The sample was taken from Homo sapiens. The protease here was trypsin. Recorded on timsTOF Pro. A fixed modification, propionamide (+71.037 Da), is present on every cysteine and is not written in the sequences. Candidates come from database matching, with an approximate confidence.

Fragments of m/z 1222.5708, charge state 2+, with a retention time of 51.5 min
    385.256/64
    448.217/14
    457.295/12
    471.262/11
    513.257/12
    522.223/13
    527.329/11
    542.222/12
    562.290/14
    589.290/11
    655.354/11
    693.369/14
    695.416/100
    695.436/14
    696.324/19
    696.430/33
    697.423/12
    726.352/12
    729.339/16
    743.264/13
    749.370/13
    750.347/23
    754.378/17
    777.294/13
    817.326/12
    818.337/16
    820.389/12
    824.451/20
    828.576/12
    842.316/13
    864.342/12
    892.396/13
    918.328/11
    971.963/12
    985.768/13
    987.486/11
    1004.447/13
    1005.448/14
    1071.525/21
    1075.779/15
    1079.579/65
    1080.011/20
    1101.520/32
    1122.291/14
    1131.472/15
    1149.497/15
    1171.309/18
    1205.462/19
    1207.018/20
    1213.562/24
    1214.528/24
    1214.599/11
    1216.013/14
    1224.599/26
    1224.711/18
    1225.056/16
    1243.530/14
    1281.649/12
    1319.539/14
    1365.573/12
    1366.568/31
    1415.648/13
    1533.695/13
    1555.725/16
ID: ASETLSGTGSEEDTPASEPAAALPR (probable, 90%)
Modifications: none; Elemental formula: C100H162N28O43; Matched intensity: 31%; Bonds covered: 8 of 24; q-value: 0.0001; From protein: Tau-tubulin kinase 1 (TTBK1, Q5TCY1); Position in protein: 1120-1144; Species: Homo sapiens; Order not shown by the fragments: A1-L5, G7-E12, D13-T14, P15-S17, P19-A20, L23-R25
Fragment ions:
y(3): 385.26
y(5): 527.33
y(7): 695.42
y(8): 824.45
y(11): 1079.58
y(20)^2: 971.96
b(6): 589.29
b(12): 1149.50
b(14): 1365.57
b(8)-H2O: 729.34
b(12)-H2O: 1131.47
p-H2O^2: 1213.56